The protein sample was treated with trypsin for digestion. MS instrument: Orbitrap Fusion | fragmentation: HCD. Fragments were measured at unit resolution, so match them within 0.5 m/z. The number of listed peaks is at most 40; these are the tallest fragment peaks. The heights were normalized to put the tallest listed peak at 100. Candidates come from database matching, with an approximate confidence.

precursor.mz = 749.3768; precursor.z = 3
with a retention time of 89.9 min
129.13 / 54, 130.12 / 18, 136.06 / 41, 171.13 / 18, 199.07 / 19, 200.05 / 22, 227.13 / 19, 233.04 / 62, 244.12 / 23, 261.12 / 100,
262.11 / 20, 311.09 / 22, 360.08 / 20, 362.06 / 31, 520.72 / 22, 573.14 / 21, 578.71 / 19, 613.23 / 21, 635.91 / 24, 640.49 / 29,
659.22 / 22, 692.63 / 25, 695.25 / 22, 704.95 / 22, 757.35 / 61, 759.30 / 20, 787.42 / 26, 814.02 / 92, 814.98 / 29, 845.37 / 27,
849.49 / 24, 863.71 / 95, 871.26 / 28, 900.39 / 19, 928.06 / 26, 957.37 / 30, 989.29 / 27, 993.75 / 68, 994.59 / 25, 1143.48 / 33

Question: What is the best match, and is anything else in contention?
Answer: MEMEVLENLQELKELNQR
Confidence: very high, 99%

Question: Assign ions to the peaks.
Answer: 233.04: a2, 261.12: b2, 635.91: y10²⁺, 659.22: y5, 757.35: y12²⁺, 787.42: y6, 814.02: y13²⁺, 863.71: y14²⁺, 900.39: y7, 928.06: y15²⁺, 993.75: y16²⁺

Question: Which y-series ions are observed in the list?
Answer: y5, y6, y7, y10, y12, y13, y14, y15 and y16.

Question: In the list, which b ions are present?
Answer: b2.

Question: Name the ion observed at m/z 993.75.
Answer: The signal at m/z 993.75 is annotated y16²⁺: the last 16 residues (MEVLENLQELKELNQR), charge 2+.

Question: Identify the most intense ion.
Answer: m/z: 261.12 | Ion: b2 | Description: the first 2 residues (ME), charge 1+